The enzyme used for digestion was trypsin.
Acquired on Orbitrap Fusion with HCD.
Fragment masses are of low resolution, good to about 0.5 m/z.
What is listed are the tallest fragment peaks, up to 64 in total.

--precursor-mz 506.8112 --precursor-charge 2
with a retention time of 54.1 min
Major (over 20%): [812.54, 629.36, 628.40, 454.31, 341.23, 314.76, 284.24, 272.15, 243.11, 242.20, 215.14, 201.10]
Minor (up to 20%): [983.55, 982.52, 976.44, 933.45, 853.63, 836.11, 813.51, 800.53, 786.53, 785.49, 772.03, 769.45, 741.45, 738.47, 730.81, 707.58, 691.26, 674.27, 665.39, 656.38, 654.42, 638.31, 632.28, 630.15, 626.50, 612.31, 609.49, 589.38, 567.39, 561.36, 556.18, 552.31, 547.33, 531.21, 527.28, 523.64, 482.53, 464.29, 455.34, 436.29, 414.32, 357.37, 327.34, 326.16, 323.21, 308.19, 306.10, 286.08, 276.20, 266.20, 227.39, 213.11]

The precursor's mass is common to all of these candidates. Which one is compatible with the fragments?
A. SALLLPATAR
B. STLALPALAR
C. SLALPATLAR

Best fit: C

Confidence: near certain, 98%
Identified fragments:
- 201.10: b2
- 266.20: y5++
- 272.15: b3
- 314.76: y6++
- 341.23: y3-H2O
- 357.37: a4
- 454.31: y9-H2O++ or a5
- 464.29: b5-H2O
- 531.21: y5
- 628.40: y6
- 629.36: y6 13C
- 654.42: b7
- 741.45: y7
- 812.54: y8
- 813.51: y8 13C